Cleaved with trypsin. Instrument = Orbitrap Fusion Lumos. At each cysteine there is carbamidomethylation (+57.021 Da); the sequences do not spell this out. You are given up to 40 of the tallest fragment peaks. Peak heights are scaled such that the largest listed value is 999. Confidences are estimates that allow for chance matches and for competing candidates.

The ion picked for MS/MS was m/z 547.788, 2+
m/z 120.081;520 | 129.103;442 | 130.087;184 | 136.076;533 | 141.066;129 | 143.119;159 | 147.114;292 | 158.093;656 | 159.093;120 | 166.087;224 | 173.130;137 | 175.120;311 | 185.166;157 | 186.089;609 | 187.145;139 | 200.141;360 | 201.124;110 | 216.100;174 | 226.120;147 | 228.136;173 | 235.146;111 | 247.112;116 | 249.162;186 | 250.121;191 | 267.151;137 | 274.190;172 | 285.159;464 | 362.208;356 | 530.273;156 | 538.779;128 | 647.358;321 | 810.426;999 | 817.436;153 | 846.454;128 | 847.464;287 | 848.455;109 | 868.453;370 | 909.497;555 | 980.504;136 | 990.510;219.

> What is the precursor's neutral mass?
1093.561 Da = 2 × (m/z − 1.00728).

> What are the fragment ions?
147.114 [y1] | 362.208 [y3] | 647.358 [y5] | 810.426 [y6] | 909.497 [y7] | 186.089 [b2] | 285.159 [b3] | 129.103 [y1-H2O] | 130.087 [y1-NH3] | 530.273 [y4-H2O] | 267.151 [b3-H2O] | 158.093 [a2] | 538.779 [parent-H2O^2] | 216.100 [internal-SQ] | 136.076 [imm(Y)] | 159.093 [imm(W)]

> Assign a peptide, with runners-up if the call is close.
  NAVYVWSQK 0.99

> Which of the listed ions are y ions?
y1, y3, y5, y6 and y7.

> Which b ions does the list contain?
b2 and b3.